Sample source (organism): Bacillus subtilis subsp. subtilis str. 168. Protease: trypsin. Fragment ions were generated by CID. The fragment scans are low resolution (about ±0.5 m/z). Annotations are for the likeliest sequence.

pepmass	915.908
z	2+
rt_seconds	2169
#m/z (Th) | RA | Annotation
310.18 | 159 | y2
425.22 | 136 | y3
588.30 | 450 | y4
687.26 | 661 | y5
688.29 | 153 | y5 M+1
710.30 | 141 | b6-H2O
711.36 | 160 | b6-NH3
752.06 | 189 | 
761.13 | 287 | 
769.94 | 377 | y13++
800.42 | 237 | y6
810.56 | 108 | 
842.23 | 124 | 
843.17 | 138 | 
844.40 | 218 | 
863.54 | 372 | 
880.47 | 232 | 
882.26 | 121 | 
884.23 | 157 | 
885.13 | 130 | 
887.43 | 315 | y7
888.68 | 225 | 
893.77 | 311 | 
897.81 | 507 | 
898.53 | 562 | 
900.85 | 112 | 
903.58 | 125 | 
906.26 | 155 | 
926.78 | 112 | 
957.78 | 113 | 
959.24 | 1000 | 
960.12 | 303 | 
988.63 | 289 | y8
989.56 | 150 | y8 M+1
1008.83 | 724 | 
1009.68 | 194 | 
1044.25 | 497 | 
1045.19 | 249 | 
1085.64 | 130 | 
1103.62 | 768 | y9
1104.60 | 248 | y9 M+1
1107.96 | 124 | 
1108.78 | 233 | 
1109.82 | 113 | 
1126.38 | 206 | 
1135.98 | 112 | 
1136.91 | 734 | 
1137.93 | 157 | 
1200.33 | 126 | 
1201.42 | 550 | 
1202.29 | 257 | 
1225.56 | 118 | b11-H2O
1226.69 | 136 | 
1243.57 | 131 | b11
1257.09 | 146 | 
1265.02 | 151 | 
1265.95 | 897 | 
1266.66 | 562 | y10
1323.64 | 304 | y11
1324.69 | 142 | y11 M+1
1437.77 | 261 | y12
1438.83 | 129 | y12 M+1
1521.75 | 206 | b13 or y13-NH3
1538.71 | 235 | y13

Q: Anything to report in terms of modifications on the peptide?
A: No, there is none to report.

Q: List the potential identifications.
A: YETNGYDTSIVYDYK
Confidence: 99%

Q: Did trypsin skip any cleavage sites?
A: Count: 0.